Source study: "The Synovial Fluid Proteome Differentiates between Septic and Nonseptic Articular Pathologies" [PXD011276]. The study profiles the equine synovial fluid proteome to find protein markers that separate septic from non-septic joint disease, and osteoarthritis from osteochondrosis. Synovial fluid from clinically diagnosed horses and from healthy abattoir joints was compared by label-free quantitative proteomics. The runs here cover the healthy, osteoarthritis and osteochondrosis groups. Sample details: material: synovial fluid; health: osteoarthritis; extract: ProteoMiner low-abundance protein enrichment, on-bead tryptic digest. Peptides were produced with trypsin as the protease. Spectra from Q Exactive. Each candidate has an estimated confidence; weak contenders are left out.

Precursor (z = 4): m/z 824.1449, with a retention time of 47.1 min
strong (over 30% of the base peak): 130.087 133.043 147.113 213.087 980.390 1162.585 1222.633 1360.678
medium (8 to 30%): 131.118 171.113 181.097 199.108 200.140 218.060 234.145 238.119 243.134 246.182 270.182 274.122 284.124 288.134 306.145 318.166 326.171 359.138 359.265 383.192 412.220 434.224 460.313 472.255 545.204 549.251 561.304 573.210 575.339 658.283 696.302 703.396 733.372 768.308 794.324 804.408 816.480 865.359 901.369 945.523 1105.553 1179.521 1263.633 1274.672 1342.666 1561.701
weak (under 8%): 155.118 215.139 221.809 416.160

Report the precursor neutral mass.
3292.550 Da. Working: subtract the proton mass 1.00728 from the m/z, then multiply by 4.

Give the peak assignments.
147.113 y1 +K, 246.182 y2 +V, 359.265 y3 +L, 460.313 y4 +T, 575.339 y5 +D, 703.396 y6 +Q, 816.480 y7 +L, 945.523 y8 +Q[Deamidated], 1105.553 y9 +C[Carbamidomethyl], 1162.585 y10 +G, 1263.633 y11 +T, 1360.678 y12 +P, 200.140 b2 +KA, 412.220 b4 +PD, 1179.521 b12, 696.302 b14^2 +PD, 1561.701 b16 +LG, 130.087 y1-NH3, 1342.666 y12-H2O, 270.182 internal LGV, 284.124 internal APD, 326.171 internal PDL, 359.138 internal C[Carbamidomethyl]PT, 383.192 internal PDLG, 416.160 internal C[Carbamidomethyl]PTG, 545.204 internal PTGC[Carbamidomethyl]Q[Deamidated], 658.283 internal PTGC[Carbamidomethyl]Q[Deamidated]L, 133.043 imm C(cam)

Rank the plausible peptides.
KAPDAGGC[Carbamidomethyl]VHADPDLGVLC[Carbamidomethyl]PTGC[Carbamidomethyl]Q[Deamidated]LQDTLVK, probability 99%

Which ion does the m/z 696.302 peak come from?
The signal at m/z 696.302 corresponds to b14^2, namely the first 14 residues (KAPDAGGCVHADPD), charge 2+.

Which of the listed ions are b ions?
b2, b4, b12, b14 and b16.